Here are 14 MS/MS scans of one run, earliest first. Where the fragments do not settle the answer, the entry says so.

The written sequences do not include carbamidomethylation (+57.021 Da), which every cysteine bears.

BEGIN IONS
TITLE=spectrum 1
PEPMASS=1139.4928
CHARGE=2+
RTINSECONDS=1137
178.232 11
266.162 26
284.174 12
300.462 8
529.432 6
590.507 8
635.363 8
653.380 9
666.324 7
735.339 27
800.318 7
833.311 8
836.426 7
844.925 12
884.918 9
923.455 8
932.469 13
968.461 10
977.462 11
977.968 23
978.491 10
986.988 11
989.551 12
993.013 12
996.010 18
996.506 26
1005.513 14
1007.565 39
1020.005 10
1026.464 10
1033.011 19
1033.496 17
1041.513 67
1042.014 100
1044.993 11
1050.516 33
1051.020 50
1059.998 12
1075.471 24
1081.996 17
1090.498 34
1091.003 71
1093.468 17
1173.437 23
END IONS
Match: (-17.03)-QEATPRS(+79.97)PCT(+79.97)PKEQQLHK (confidence 85%)
Modified residues: cyclisation to pyroglutamate on the N-terminus, phosphorylation on S7 and phosphorylation on T10
Elemental formula: C89H146N28O36P2S
What each peak is: 266.16 [y(2)-H2O]; 284.17 [y(2)]; 653.38 [y(5)]; 666.32 [b(6)]; 735.34 [b(7)-H3PO4]; 833.31 [b(7)]; 989.55 [y(8)-H2O]; 1007.57 [y(8)]; 1075.47 [y(17)-NH3++]; 1090.50 [precursor-H3PO4++]; 1091.00 [precursor-H3PO4++ isotope]; 1173.44 [b(10)-H3PO4]

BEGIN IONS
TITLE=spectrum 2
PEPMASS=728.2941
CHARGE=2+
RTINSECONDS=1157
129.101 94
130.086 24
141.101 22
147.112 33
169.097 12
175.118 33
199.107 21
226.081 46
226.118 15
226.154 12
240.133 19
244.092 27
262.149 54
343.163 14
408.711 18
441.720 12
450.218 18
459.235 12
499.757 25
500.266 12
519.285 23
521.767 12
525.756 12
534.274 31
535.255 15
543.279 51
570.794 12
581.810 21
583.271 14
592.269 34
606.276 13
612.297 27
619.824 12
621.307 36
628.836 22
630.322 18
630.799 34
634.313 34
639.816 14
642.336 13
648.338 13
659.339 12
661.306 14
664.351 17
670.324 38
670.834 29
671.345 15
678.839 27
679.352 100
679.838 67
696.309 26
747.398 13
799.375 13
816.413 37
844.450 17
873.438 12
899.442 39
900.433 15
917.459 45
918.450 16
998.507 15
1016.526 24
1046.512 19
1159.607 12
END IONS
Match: SSS(+79.97)VTS(+79.97)IDKESR (confidence 85%); S(+79.97)SSVTS(+79.97)IDKESR (confidence 10%); SS(+79.97)SVTS(+79.97)IDKESR (confidence 5%)
Localization is not certain.
Modified residues: phosphorylation on S3 and phosphorylation on S6
Elemental formula: C51H92N16O29P2
What each peak is under the best match: 175.12 [y(1)]; 244.09 [b(3)-H3PO4]; 262.15 [y(2)]; 408.71 [y(7)-H3PO4++]; 459.24 [y(8)-H3PO4++]; 519.29 [y(4)]; 592.27 [y(10)-H3PO4++]; 634.31 [y(5)]; 747.40 [y(6)]; 816.41 [y(7)-H3PO4]; 917.46 [y(8)-H3PO4]; 1016.53 [y(9)-H3PO4]

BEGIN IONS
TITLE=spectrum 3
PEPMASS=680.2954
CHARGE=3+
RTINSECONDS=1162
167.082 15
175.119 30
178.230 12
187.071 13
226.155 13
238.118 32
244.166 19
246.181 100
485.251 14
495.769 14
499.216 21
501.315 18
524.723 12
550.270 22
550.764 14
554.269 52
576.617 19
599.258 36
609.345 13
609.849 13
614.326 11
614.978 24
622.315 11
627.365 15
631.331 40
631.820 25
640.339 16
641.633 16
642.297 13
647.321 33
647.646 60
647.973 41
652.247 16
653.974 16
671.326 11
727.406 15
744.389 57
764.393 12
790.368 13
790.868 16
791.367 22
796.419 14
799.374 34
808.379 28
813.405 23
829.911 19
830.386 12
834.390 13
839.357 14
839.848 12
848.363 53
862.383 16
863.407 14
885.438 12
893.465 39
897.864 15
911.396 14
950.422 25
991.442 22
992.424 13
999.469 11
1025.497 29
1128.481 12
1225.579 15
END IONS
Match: AGEARS(+79.97)PLEHS(+79.97)PSQADVK (confidence 90%)
Modified residues: phosphorylation on S6 and phosphorylation on S11
Elemental formula: C78H129N25O35P2
What each peak is: 246.18 [y(2)]; 485.25 [b(5)]; 499.22 [internal PSQAD]; 524.72 [y(9)++]; 554.27 [b(6)-H3PO4]; 599.26 [b(11)-H3PO4++]; 647.65 [precursor-H3PO4+++]; 652.25 [b(6)]; 744.39 [y(7)]; 764.39 [b(8)-H3PO4]; 813.41 [y(8)-H3PO4]; 834.39 [a(8)]; 839.85 [b(15)++]; 848.36 [b(16)-H3PO4++]; 862.38 [b(8)]; 893.47 [b(9)-H3PO4]; 911.40 [y(8)]; 991.44 [b(9)]; 1128.48 [b(10)]

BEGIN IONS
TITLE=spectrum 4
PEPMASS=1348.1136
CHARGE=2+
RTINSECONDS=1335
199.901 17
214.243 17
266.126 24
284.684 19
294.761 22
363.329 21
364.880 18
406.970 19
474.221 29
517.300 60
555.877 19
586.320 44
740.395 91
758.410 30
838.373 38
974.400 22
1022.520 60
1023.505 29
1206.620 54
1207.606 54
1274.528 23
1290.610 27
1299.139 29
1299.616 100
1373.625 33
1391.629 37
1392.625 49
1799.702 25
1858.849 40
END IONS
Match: GAHAHSGPTSAGSSSVPSPGQPGS(+79.97)PSVSK (confidence 90%)
Modified residues: phosphorylation on S24
Elemental formula: C108H172N35O44P
What each peak is: 266.13 [b(3)]; 474.22 [b(5)]; 517.30 [y(5)]; 586.32 [y(6)-H3PO4]; 740.40 [y(8)-H3PO4]; 838.37 [y(8)]; 1022.52 [y(11)-H3PO4]; 1206.62 [y(13)-H3PO4]; 1373.63 [b(16)-H2O]; 1391.63 [b(16)]; 1392.63 [b(16) isotope]

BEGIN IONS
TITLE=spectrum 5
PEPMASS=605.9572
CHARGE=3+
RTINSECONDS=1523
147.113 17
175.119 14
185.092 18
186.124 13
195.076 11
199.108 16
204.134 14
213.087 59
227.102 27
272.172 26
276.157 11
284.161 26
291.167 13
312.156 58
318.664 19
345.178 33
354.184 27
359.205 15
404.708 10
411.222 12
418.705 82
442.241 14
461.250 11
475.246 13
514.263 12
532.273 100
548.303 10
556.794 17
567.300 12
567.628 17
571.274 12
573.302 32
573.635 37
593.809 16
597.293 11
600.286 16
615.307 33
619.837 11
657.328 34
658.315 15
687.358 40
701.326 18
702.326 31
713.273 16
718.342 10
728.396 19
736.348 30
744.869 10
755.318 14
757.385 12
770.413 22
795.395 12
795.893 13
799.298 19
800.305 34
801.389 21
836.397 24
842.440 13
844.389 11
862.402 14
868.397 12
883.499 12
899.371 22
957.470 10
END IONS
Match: KTDPEFSGKLT(+79.97)PGSSGK (confidence 99%)
Modified residues: phosphorylation on T11
Elemental formula: C75H123N20O30P
What each peak is: 147.11 [y(1)]; 186.12 [y(2)-H2O]; 204.13 [y(2)]; 291.17 [y(3)]; 345.18 [b(3)]; 514.26 [y(6)-H2O]; 532.27 [y(6)]; 571.27 [b(5)]; 573.30 [precursor-H3PO4+++]; 573.64 [precursor-H3PO4+++ isotope]; 593.81 [b(11)-H3PO4++]; 600.29 [precursor-NH3+++]; 615.31 [y(7)-H3PO4]; 687.36 [y(14)-H3PO4++]; 718.34 [b(6)]; 728.40 [y(8)-H3PO4]; 736.35 [y(14)++]; 744.87 [y(15)-H3PO4++]; 795.40 [y(16)-H3PO4++]; 795.89 [y(16)-H3PO4++ isotope]; 844.39 [y(16)++]; 862.40 [b(8)]

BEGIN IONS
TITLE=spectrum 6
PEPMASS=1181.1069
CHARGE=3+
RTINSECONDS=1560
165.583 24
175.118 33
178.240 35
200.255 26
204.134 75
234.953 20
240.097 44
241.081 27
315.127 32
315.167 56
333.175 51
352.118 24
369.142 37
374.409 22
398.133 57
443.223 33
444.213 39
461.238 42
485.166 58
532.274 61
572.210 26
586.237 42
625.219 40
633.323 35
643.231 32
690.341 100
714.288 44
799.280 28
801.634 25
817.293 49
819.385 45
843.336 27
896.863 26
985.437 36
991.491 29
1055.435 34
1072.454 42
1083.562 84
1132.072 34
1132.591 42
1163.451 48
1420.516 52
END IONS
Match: EGGGDSSASSPTEEEQEQGEMSACS(+79.97)DEGTAQEGK (confidence 85%)
Modified residues: phosphorylation on S25
Elemental formula: C131H206N39O70PS2
What each peak is: 204.13 [y(2)]; 315.13 [internal EQG]; 315.17 [y(3)-H2O]; 333.18 [y(3)]; 398.13 [b(5)-H2O]; 443.22 [y(4)-H2O]; 444.21 [y(4)-NH3]; 461.24 [y(4)]; 485.17 [b(6)-H2O]; 532.27 [y(5)]; 586.24 [internal PTEEE]; 633.32 [y(6)]; 643.23 [b(8)-H2O]; 690.34 [y(7)]; 714.29 [internal PTEEEQ]; 817.29 [b(10)-H2O]; 819.39 [y(8)]; 1163.45 [y(11)-H3PO4]; 1420.52 [b(15)]

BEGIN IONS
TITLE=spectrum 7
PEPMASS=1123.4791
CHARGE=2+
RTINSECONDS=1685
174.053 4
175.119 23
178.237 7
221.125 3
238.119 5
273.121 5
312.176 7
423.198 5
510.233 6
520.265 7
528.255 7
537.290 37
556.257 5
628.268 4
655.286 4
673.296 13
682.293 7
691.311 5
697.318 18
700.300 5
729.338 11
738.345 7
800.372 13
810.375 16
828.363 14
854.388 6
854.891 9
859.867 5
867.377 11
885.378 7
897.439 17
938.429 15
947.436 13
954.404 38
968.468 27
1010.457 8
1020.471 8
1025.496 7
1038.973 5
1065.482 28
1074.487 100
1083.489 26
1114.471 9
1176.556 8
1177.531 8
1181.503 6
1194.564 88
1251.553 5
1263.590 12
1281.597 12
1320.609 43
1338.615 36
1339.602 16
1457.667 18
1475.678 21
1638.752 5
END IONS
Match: AGGSPASYHGS(+79.97)PEASLCPQHR (confidence 85%); AGGSPAS(+79.97)YHGSPEASLCPQHR (confidence 15%)
Localization is not certain.
Modified residues: phosphorylation on S11
Elemental formula: C90H137N30O34PS
What each peak is under the best match: 175.12 [y(1)]; 273.12 [b(4)]; 312.18 [y(2)]; 423.20 [b(6)-H2O]; 510.23 [b(7)-H2O]; 520.27 [y(4)-NH3]; 537.29 [y(4)]; 673.30 [b(8)-H2O]; 691.31 [b(8)]; 697.32 [y(5)]; 729.34 [y(13)-H3PO4++]; 800.37 [a(9)]; 828.36 [b(9)]; 854.39 [y(15)-H3PO4++]; 854.89 [y(15)-H3PO4++ isotope]; 859.87 [y(14)++]; 867.38 [b(10)-H2O]; 885.38 [b(10)]; 897.44 [y(7)]; 938.43 [y(17)-H3PO4++]; 954.40 [b(11)-H3PO4]; 968.47 [y(8)]; 1010.46 [y(19)-H3PO4++]; 1038.97 [y(20)-H3PO4++]; 1074.49 [precursor-H3PO4++]; 1114.47 [precursor-H2O++]; 1176.56 [y(10)-H2O]; 1177.53 [y(10)-NH3]; 1194.56 [y(10)]; 1251.55 [b(14)-H3PO4]; 1263.59 [y(11)-H3PO4]; 1320.61 [y(12)-H3PO4]; 1457.67 [y(13)-H3PO4]

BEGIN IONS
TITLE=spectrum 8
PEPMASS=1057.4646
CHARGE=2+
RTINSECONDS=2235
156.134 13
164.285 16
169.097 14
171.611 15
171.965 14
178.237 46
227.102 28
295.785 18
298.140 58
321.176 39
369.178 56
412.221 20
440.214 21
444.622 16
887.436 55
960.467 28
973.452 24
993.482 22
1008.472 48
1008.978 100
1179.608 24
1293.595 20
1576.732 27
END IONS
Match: APEAAVS(+79.97)DDGKSDDELLSSK (confidence 75%); APEAAVSDDGKS(+79.97)DDELLSSK (confidence 15%)
Localization is not certain.
What each peak is under the best match: 169.10 [b(2)]; 227.10 [internal PE]; 298.14 [b(3)]; 321.18 [y(3)]; 369.18 [b(4)]; 412.22 [a(5)]; 440.21 [b(5)]; 993.48 [y(9)]; 1008.47 [precursor-H3PO4++]; 1008.98 [precursor-H3PO4++ isotope]; 1576.73 [y(15)-H3PO4]

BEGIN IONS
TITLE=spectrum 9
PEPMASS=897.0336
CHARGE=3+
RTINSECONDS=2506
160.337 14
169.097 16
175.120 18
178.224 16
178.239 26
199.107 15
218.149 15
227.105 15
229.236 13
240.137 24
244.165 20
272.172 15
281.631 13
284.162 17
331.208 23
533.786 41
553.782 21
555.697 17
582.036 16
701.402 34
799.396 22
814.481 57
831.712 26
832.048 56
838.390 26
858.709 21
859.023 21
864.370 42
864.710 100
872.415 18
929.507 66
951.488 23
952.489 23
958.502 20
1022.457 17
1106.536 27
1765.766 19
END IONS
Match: T(+79.97)GESARS(+79.97)EDDAASGEHDIQIEGVR (confidence 30%); T(+79.97)GES(+79.97)ARSEDDAASGEHDIQIEGVR (confidence 25%); TGES(+79.97)ARS(+79.97)EDDAASGEHDIQIEGVR (confidence 20%); T(+79.97)GESARSEDDAAS(+79.97)GEHDIQIEGVR (confidence 5%)
Localization is not certain.
What each peak is under the best match: 175.12 [y(1)]; 331.21 [y(3)]; 533.79 [y(9)++]; 555.70 [b(10)-H3PO4++]; 701.40 [y(6)]; 814.48 [y(7)]; 864.37 [precursor-H3PO4+++]; 864.71 [precursor-H3PO4+++ isotope]; 929.51 [y(8)]

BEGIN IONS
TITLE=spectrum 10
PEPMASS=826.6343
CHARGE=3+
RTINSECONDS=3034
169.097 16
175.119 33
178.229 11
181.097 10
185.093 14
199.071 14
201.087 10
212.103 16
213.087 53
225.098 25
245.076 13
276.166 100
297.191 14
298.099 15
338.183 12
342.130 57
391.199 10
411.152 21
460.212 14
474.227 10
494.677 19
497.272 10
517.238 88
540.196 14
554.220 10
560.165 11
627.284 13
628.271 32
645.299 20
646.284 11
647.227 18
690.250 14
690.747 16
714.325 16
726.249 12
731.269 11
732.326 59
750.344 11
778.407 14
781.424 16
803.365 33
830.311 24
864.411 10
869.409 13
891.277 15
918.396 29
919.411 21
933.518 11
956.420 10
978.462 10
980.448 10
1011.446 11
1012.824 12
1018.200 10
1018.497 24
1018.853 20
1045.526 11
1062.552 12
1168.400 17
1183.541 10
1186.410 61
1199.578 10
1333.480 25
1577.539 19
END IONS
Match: (-17.03)-QSPDEFCHSDFEDASQGS(+79.97)DTR (confidence 99%)
Modified residues: cyclisation to pyroglutamate on the N-terminus and phosphorylation on S18
Elemental formula: C97H137N28O45PS
What each peak is: 175.12 [y(1)]; 185.09 [internal SP]; 199.07 [b(2)]; 213.09 [internal PD]; 225.10 [internal HS]; 245.08 [internal DE]; 276.17 [y(2)]; 298.10 [internal CH]; 342.13 [internal PDE]; 411.15 [b(4)]; 460.21 [y(4)-H3PO4]; 517.24 [y(5)-H3PO4]; 540.20 [b(5)]; 645.30 [y(6)-H3PO4]; 726.25 [y(6)-NH3]; 732.33 [y(7)-H3PO4]; 803.37 [y(8)-H3PO4]; 830.31 [y(7)]; 918.40 [y(9)-H3PO4]; 1168.40 [b(10)-H2O]; 1186.41 [b(10)]; 1333.48 [b(11)]; 1577.54 [b(13)]

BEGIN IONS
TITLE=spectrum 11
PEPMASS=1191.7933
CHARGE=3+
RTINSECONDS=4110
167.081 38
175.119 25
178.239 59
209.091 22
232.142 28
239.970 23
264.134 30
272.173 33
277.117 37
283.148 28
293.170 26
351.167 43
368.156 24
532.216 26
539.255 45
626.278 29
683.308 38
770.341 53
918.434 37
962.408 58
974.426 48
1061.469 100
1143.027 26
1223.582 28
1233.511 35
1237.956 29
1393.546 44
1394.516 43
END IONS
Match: SSGFYEDPSSTGGPDS(+79.97)PPSTFCGDSGFSGSGSYGR (confidence 35%); SSGFYEDPS(+79.97)STGGPDSPPSTFCGDSGFSGSGSYGR (confidence 10%); SS(+79.97)GFYEDPSSTGGPDSPPSTFCGDSGFSGSGSYGR (confidence 10%); S(+79.97)SGFYEDPSSTGGPDSPPSTFCGDSGFSGSGSYGR (confidence 10%)
Localization is not certain.
What each peak is under the best match: 175.12 [y(1)]; 232.14 [y(2)]; 539.26 [y(5)]; 626.28 [y(6)]; 683.31 [y(7)]; 770.34 [y(8)]; 974.43 [y(10)]; 1061.47 [y(11)]; 1233.51 [y(13)]; 1393.55 [y(14)]

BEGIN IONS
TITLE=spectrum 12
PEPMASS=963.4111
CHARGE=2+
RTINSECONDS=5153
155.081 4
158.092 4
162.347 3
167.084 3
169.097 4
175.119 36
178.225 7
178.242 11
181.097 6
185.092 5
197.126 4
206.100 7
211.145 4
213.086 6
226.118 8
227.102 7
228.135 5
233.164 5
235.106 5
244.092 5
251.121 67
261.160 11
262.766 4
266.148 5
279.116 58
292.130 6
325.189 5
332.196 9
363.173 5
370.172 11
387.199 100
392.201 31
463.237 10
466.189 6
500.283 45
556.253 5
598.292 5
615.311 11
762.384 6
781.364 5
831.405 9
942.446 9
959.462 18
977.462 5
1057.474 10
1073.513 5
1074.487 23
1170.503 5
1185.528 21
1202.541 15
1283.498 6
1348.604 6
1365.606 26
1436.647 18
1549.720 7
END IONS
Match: MFLAYQDQS(+79.97)FDIPDR (confidence 99%)
Modified residues: phosphorylation on S9
Elemental formula: C83H121N20O29PS
What each peak is: 158.09 [y(1)-NH3]; 175.12 [y(1)]; 185.09 [internal PD-CO]; 211.15 [internal IP]; 213.09 [internal PD]; 233.16 [internal FL-CO]; 235.11 [internal AY]; 244.09 [internal QD]; 251.12 [a(2)]; 261.16 [internal FL]; 279.12 [b(2)]; 292.13 [internal YQ]; 332.20 [internal FLA]; 370.17 [y(3)-NH3]; 387.20 [y(3)]; 392.20 [b(3)]; 463.24 [b(4)]; 500.28 [y(4)]; 615.31 [y(5)]; 762.38 [y(6)]; 831.41 [y(7)-H3PO4]; 959.46 [y(8)-H3PO4]; 1074.49 [y(9)-H3PO4]; 1202.54 [y(10)-H3PO4]; 1283.50 [y(10)-NH3]; 1365.61 [y(11)-H3PO4]; 1436.65 [y(12)-H3PO4]; 1549.72 [y(13)-H3PO4]

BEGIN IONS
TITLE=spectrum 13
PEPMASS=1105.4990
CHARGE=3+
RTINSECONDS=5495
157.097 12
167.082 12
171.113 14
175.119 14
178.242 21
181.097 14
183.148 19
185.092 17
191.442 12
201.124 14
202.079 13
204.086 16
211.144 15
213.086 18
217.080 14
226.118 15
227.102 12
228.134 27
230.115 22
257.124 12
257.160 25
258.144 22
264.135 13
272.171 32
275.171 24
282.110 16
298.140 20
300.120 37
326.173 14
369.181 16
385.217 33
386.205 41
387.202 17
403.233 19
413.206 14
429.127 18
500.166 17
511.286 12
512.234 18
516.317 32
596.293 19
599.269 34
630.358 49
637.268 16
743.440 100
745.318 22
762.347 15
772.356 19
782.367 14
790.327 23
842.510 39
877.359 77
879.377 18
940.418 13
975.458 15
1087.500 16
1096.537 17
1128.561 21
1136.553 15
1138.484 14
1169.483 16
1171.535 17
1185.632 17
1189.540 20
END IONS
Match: SPDLGEYDPLTQADSDES(+79.97)EDDLVLNLQQK (confidence 45%); SPDLGEYDPLTQADS(+79.97)DESEDDLVLNLQQK (confidence 30%); SPDLGEYDPLT(+79.97)QADSDESEDDLVLNLQQK (confidence 15%)
Localization is not certain.
What each peak is under the best match: 157.10 [a(2)]; 167.08 [b(2)-H2O]; 171.11 [internal LG]; 183.15 [internal PL-CO]; 185.09 [b(2)]; 211.14 [internal PL]; 213.09 [internal PD]; 228.13 [internal LN]; 230.12 [internal TQ]; 257.12 [internal QQ]; 257.16 [y(2)-H2O]; 258.14 [y(2)-NH3]; 275.17 [y(2)]; 282.11 [b(3)-H2O]; 300.12 [b(3)]; 326.17 [internal PDL]; 385.22 [y(3)-H2O]; 386.21 [y(3)-NH3]; 403.23 [y(3)]; 413.21 [b(4)]; 511.29 [internal PLTQA]; 512.23 [internal PDLGE]; 516.32 [y(4)]; 599.27 [b(6)]; 630.36 [y(5)]; 743.44 [y(6)]; 842.51 [y(7)]; 877.36 [b(8)]; 1087.50 [b(10)]; 1185.63 [y(10)]

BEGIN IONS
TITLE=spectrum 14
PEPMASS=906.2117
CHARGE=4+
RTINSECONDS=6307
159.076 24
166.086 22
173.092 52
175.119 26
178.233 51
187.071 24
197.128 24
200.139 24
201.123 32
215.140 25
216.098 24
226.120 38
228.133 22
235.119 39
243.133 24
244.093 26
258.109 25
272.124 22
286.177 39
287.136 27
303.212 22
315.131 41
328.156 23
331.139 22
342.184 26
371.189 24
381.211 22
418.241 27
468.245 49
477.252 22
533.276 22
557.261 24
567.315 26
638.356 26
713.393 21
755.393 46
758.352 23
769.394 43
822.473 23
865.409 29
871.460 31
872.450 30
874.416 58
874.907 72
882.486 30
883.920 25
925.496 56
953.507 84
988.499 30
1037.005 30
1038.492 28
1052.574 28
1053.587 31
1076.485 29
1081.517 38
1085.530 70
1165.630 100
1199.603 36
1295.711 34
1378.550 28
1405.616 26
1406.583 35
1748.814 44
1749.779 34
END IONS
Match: MPIIQDALAVLTNAVIIPHSGWENS(+79.97)PLQDDRK (confidence 55%); MPIIQDALAVLTNAVIIPHS(+79.97)GWENSPLQDDRK (confidence 25%); MPIIQDALAVLT(+79.97)NAVIIPHSGWENSPLQDDRK (confidence 5%)
Localization is not certain.
What each peak is under the best match: 303.21 [y(2)]; 342.18 [b(3)]; 418.24 [y(3)]; 533.28 [y(4)]; 769.39 [b(7)]; 871.46 [y(7)]; 874.42 [y(15)-H3PO4++]; 882.49 [b(8)]; 953.51 [b(9)]; 1052.57 [b(10)]; 1053.59 [b(10) isotope]
Likely also present: ADQELMTYSHDNIICGITSVSFSK [z=3] - 187.07 [b(2)]; 315.13 [b(3)]; 381.21 [y(3)]; 468.25 [y(4)]; 567.32 [y(5)]; 755.39 [y(7)]; 925.50 [y(9)]; 1085.53 [y(10)]

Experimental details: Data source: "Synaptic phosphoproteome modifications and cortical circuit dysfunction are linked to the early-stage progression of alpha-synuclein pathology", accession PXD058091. This sample is of Mus musculus origin. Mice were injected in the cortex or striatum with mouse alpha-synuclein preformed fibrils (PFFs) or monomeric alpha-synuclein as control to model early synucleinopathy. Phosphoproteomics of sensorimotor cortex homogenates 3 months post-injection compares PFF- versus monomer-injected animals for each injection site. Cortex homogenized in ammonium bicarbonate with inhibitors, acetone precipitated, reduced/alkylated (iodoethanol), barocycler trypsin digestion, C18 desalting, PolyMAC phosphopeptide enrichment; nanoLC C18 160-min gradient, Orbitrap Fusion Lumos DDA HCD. Sample conditions: strain: C57; material: sensorimotor cortex homogenate; treatment: monomeric alpha-synuclein (control); time: 3 months post-injection; extract: phosphopeptide enrichment (PolyMAC). Digestion was done with trypsin. Mass spectrometer: Orbitrap Fusion Lumos. Fragmentation method: HCD.